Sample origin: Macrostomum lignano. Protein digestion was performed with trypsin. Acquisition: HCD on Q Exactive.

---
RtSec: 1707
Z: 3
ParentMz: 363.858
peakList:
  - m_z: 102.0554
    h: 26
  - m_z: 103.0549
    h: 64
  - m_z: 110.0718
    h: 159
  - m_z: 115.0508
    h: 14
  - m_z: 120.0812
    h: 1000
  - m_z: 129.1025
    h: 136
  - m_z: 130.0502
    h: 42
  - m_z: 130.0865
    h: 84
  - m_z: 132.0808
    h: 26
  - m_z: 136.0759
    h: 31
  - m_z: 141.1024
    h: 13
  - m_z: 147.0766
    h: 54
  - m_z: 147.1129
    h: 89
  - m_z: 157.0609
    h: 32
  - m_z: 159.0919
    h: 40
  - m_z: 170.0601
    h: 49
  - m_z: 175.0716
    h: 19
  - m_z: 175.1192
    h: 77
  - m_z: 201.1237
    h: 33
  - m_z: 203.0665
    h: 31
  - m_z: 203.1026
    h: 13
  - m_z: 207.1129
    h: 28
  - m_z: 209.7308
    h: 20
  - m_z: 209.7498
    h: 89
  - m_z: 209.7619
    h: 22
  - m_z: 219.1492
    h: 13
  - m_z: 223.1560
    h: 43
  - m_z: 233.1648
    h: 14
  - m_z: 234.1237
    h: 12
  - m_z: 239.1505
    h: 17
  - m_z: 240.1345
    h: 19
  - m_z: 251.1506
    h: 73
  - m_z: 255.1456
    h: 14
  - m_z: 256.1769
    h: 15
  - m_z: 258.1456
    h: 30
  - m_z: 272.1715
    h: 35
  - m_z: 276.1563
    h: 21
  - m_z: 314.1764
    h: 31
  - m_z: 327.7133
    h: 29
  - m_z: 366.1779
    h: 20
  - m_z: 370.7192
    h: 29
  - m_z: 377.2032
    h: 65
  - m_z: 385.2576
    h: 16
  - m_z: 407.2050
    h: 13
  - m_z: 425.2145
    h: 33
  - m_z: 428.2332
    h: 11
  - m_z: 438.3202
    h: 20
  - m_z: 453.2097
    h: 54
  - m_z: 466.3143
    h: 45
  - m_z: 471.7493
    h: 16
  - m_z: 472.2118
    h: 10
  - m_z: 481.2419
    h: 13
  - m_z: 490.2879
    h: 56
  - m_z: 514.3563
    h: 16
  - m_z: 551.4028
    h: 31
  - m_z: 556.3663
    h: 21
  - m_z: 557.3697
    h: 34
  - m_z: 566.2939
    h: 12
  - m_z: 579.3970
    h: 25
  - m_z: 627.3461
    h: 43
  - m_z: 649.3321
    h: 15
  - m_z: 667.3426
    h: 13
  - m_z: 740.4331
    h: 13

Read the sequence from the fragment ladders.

The precursor has m/z 363.858 and charge 3+, which gives a neutral mass of 1088.552 Da.

y series, C-terminal end first, starting from the mass of water plus a proton (19.018):
y1 147.1129: +128.0951 = K
y2 276.1563: +129.0434 = E
y3 377.2032: +101.0469 = T
y4 490.2879: +113.0847 = L/I
y5 627.3461: +137.0582 = H
y6 740.4331: +113.0870 = L/I
The whole peptide (MH+) lies 349.13 above the last y ion, matching maybe W + Y; order not shown

That gives <gap 349.13>LHLTEK; these steps do not settle the rest. I and L are not distinguished.

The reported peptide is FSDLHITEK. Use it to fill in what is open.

- FSD: calculated 349.127, observed 349.13
Whole peptide: calculated 1088.550 Da, measured 1088.552.

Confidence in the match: 99%
Peak labels:
147.1129 y1 +K
276.1563 y2 +E
377.2032 y3 +T
490.2879 y4 +I
627.3461 y5 +H
314.1764 y5++
740.4331 y6 +L
370.7192 y6++
428.2332 y7++ +D
471.7493 y8++ +S
129.1025 y1-H2O
130.0865 y1-NH3
258.1456 y2-H2O
207.1129 a2
175.0716 internal SD-CO
203.0665 internal SD
223.1560 internal LH-CO
251.1506 internal LH
366.1779 internal DLH
453.2097 internal SDLH
481.2419 internal HITE
102.0554 E immonium
110.0718 H immonium
120.0812 F immonium